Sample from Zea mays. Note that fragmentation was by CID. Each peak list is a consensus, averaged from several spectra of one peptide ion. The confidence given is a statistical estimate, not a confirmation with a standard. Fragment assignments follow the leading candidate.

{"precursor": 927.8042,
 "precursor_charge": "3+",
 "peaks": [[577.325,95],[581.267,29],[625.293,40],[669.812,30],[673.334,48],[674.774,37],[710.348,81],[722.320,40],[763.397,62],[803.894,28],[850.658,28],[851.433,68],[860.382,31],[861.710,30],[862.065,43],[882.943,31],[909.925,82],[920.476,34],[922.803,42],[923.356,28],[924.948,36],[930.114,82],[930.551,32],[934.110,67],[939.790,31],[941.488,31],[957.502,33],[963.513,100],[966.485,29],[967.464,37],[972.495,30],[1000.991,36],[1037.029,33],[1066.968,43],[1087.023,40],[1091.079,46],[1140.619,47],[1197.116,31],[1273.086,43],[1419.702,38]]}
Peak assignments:
y8	963.513
y5	577.325
b17++	909.925
b13++	710.348
y6	763.397
b12-NH3++	673.334
b11++	625.293
b6	722.320
b13	1419.702
b19-H2O++	1000.991
b16++	860.382
b18++	966.485
Possible identities: {"KFTSEEPSIETIGGENVISWPSVFK": "probable"}
Formula: C127H193N29O41 | Monoisotopic mass: 2780.3909 Da | Backbone bonds with an ion: 8 of 24 | Stretches of unproven order: K1-E6, P7-T11, I12-G13, G14-N16, P21-K25